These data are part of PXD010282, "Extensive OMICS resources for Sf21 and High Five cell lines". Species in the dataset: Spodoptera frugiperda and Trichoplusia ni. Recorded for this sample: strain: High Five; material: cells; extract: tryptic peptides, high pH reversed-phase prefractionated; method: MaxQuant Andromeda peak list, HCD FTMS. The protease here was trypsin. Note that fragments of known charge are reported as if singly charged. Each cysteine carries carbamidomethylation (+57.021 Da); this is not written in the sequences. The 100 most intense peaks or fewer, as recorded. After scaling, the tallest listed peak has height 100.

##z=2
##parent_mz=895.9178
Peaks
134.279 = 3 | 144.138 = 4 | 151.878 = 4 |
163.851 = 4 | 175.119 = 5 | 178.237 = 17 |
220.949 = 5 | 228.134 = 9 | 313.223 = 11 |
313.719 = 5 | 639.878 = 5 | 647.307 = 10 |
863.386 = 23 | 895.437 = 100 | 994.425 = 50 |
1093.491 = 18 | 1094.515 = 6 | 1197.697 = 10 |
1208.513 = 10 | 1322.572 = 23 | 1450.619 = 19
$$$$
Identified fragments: y8 at 994.425 | y7 at 863.386 | y11 at 1322.572 | y12 at 1450.619 | y9 at 1093.491 | y10 at 1208.513 | y5 at 647.307 | b3 at 228.134 | y1 at 175.119
Best match: IGGIQNDVMSEGMHFR 99%
Modifications: none
Precursor mass error: -1.6 ppm
Share of listed intensity explained: 49%
Backbone bonds with an ion: 9 of 15
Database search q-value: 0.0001
Observed mass: 1789.821 Da
Order taken from the database: I1-G3, S10-E11, G12-F15